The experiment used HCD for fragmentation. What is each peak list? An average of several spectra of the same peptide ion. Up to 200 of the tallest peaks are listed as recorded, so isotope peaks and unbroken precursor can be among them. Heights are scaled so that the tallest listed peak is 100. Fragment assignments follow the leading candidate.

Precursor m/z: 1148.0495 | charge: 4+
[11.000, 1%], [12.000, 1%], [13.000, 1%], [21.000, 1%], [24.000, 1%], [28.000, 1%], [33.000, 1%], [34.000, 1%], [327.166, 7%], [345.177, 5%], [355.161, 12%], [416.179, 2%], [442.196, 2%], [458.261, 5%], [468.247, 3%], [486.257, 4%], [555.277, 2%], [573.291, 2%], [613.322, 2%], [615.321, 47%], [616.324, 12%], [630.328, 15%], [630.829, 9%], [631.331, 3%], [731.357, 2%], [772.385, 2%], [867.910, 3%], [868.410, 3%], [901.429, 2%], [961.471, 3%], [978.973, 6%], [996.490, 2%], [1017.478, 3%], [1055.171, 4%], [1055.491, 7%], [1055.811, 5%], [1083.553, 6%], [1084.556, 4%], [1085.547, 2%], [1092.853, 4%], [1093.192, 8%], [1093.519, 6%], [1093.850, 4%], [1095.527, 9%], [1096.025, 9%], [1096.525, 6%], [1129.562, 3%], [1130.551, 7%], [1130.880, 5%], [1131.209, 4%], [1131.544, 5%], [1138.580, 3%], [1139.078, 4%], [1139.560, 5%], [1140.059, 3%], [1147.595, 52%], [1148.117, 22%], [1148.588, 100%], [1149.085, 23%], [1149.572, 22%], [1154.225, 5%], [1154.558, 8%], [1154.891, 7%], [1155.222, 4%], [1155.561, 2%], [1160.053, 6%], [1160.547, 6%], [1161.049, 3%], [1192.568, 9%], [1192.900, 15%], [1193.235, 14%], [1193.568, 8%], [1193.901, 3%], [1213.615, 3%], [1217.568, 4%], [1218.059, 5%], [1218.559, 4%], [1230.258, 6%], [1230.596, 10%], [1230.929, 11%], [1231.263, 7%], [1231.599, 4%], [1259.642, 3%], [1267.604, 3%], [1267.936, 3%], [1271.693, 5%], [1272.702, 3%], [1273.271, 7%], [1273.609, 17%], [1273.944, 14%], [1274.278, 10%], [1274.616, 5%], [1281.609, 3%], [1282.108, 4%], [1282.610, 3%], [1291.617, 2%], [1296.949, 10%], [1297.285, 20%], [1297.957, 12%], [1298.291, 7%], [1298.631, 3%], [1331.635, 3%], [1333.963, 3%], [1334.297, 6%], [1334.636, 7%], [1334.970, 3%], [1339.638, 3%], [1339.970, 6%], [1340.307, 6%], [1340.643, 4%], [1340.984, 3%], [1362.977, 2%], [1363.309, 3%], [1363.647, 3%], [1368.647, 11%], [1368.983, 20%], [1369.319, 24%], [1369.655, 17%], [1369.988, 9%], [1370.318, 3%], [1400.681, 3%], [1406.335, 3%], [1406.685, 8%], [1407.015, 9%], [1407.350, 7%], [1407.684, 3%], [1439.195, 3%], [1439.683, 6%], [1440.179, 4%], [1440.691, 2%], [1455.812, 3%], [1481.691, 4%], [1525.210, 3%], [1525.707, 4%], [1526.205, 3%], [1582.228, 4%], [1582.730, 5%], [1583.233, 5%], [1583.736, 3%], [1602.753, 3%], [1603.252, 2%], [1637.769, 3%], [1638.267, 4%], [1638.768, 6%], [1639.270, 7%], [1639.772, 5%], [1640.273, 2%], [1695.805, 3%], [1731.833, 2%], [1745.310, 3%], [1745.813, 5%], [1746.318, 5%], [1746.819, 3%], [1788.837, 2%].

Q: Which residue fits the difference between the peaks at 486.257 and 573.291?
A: Observed difference: 87.034. Matching residue: serine (S). Residue mass: 87.032.

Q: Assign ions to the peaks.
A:
  615.32 y5
  1259.64 y10
  630.33 y10(2+)
  731.36 y12(2+)
  867.91 y15(2+)
  996.49 y18(2+)
  1095.53 y20(2+)
  1160.05 y21(2+)
  1217.57 y22(2+)
  1281.61 y23(2+)
  1439.20 y26(2+)
  1525.21 y28(2+)
  1582.23 y29(2+)
  1055.17 y29(3+)
  1092.85 y30(3+)
  1130.55 y31(3+)
  1154.23 y32(3+)
  1192.57 y33(3+)
  1230.26 y34(3+)
  1273.27 y35(3+)
  1296.95 y36(3+)
  1339.64 y37(3+)
  1368.65 y38(3+)
  1406.34 y39(3+)
  486.26 b5
  573.29 b6
  772.39 b8
  901.43 b9
  355.16 b4-H2O
  468.25 b5-H2O
  555.28 b6-H2O
  1695.81 b17-NH3
  458.26 a5
  345.18 int ASVS
  416.18 int SQAE
  616.32 y5+i
  630.83 y10(2+)+i
  631.33 y10(2+)+2i
  868.41 y15(2+)+i
  1055.49 y29(3+)+i
  1055.81 y29(3+)+2i
  1093.19 y30(3+)+i
  1093.52 y30(3+)+2i
  1093.85 y30(3+)+3i
  1096.03 y20(2+)+i
  1096.53 y20(2+)+2i
  1130.88 y31(3+)+i
  1131.21 y31(3+)+2i
  1131.54 y31(3+)+3i
  1154.56 y32(3+)+i
  1154.89 y32(3+)+2i
  1155.22 y32(3+)+3i
  1160.55 y21(2+)+i
  1161.05 y21(2+)+2i
  1192.90 y33(3+)+i
  1193.24 y33(3+)+2i
  1193.57 y33(3+)+3i
  1218.06 y22(2+)+i
  1218.56 y22(2+)+2i
  1230.60 y34(3+)+i
  1230.93 y34(3+)+2i
  1231.26 y34(3+)+3i
  1273.61 y35(3+)+i
  1273.94 y35(3+)+2i
  1274.28 y35(3+)+3i
  1282.11 y23(2+)+i
  1282.61 y23(2+)+2i
  1297.29 y36(3+)+i
  1339.97 y37(3+)+i
  1340.31 y37(3+)+2i
  1340.64 y37(3+)+3i
  1368.98 y38(3+)+i
  1369.32 y38(3+)+2i
  1369.66 y38(3+)+3i
  1406.69 y39(3+)+i
  1407.02 y39(3+)+2i
  1407.35 y39(3+)+3i
  1439.68 y26(2+)+i
  1440.18 y26(2+)+2i
  1440.69 y26(2+)+3i
  1525.71 y28(2+)+i
  1526.21 y28(2+)+2i
  1582.73 y29(2+)+i
  1583.23 y29(2+)+2i
  1583.74 y29(2+)+3i

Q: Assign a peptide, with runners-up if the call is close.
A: GDSILSQAEIDALLNGDSEVKDEPTASVSGESDIRPYDPNTQR
Probability correct: 0.99

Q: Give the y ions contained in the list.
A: y5, y10, y12, y15, y18, y20, y21, y22, y23, y26, y28, y29, y30, y31, y32, y33, y34, y35, y36, y37, y38 and y39.